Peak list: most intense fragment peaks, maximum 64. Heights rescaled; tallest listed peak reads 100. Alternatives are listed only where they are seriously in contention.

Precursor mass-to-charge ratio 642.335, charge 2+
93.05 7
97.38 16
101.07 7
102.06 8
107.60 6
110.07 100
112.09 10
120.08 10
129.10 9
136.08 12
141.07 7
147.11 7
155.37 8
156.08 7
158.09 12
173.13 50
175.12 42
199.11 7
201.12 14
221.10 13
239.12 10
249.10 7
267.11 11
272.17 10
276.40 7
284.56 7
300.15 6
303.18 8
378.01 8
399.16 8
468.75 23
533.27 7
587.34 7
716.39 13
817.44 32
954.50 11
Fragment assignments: y1 +R 175.12 | y5 587.34 | y6 +E 716.39 | y7 +T 817.44 | y8 +H 954.50 | b2 +SL 201.12 | y1-NH3 158.09 | y8-H2O++ 468.75 | y9-H2O++ 533.27 | a2 173.13 | internal HT-H2O 221.10 | internal HT 239.12 | internal EH-H2O 249.10 | internal EH 267.11 | internal AEV 300.15 | immonium E 102.06 | immonium H 110.07 | immonium R-NH3 112.09
Hits: {"SLEHTEAEVLR": "confident"}
Formula: C54H90N16O20
Calculated monoisotopic mass: 1282.6517 Da
Bonds covered: 6 of 10
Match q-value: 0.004
Neutral mass: 1282.655 Da

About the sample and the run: Sample species: Chlamydomonas reinhardtii. Recorded for this sample: strain: M32; genotype: wild type; material: isolated cilia. enzyme=trypsin. Run on Q Exactive HF, fragmented with HCD.